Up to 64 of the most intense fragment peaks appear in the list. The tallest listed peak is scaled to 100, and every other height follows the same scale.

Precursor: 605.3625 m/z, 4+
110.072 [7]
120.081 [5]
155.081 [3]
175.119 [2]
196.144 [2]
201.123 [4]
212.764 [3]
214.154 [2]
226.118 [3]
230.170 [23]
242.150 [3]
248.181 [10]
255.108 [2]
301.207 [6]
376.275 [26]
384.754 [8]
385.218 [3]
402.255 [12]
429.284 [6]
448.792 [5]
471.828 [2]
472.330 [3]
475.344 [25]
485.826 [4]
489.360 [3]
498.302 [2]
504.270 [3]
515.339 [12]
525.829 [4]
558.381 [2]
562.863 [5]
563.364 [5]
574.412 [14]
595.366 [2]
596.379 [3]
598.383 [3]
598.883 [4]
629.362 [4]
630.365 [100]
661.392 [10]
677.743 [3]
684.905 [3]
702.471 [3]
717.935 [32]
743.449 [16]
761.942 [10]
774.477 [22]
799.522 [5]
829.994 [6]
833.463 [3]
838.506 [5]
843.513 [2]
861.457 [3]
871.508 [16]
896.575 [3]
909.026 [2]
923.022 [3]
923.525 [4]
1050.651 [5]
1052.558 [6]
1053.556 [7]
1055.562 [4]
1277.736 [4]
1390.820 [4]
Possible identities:
- [TMT6plex]-ATIDIQIIDRPGPPQVVK[TMT6plex] (very strong)
Mods: a TMT 6/10/11-plex tag on the N-terminus and a TMT 6/10/11-plex tag on K18
Error: -8.4 ppm
Explained intensity: 76%
Cleavages seen: 15 of 17
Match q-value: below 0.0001
Source protein: Myosin-binding protein C, slow-type (MYBPC1, A0A3Q2L3W6)
Location: 941-958
Taxon: Equus caballus
Neutral mass: 2417.421 Da
Order not shown by the fragments: D9-R10, P11-G12
Matched peaks:
155.08  int(PG)
214.15  int(IQ-CO)
226.12  int(PQ)
230.17  whole tag
242.15  int(IQ)
301.21  b1
376.28  y1
385.22  int(IDR)
402.26  b2
448.79  y6(2+)
475.34  y2
498.30  int(IIDR)
515.34  b3
525.83  y8(2+)
574.41  y3
595.37  y9-NH3(2+)
630.37  b4
661.39  y10(2+)
684.91  b10(2+)
702.47  y4
717.94  y11(2+)
743.45  b5
761.94  b12(2+)
774.48  y12(2+)
799.52  y5
829.99  y13-NH3(2+)
838.51  y13(2+)
843.51  a6
871.51  b6
896.58  y6
923.02  b15(2+)
923.53  b15(2+) 13C
1050.65  y8

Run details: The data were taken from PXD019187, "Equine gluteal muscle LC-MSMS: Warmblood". The sample was sourced from Equus caballus. Conditions of this sample: strain: Warmblood; material: gluteus medius muscle; mixed groups: myofibrillar myopathy and control horses in one TMT10 set; extract: RIPA buffer protein extract, tryptic peptides. The protease here was trypsin. Tandem mass spectra were obtained on Q Exactive HF.